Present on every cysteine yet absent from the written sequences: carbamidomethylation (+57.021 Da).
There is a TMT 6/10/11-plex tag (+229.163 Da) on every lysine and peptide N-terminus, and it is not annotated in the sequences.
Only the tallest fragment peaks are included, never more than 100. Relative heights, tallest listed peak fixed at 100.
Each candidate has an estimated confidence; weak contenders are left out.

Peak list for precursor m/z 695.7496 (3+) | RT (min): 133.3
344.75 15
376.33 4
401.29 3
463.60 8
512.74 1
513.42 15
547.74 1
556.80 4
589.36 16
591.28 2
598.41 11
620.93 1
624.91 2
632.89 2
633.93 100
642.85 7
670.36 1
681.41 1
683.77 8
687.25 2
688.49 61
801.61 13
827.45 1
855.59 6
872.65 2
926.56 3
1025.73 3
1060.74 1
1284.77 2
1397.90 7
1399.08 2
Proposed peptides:
1) QLIDQVVSTALPQSK 99%
Modified residues: only the fixed ones
Formula: C87[13C]8H163N21[15N]2O28
Calculated monoisotopic mass: 2084.2247 Da
Precursor error: +1.1 ppm
Cleavages seen: 7 of 14
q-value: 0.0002
Protein's organism: Paratrimastix pyriformis
Neutral mass: 2084.227 Da
Order not fixed by the main ion series: Q1-V6, P12-S14
Peak labels:
* 633.93 = b10-H2O^2+
* 688.49 = y4
* 513.42 = b7^2+
* 344.75 = y4^2+
* 801.61 = y5
* 598.41 = b9-H2O^2+
* 463.60 = y2 or b6^2+
* 642.85 = b10^2+
* 1397.90 = b11
* 556.80 = b8^2+
* 376.33 = y1
* 401.29 = y5^2+
* 1025.73 = b7
* 926.56 = b6
* 872.65 = y6
* 1399.08 = b11 M+1
* 1284.77 = b10
* 1060.74 = y8

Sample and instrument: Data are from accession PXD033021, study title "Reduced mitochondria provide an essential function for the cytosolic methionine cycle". The biological material was derived from Paratrimastix pyriformis. The enzyme used for digestion was trypsin. Fragmentation by CID; spectra measured on Orbitrap Fusion. Fragment masses are of low resolution, good to about 0.5 m/z.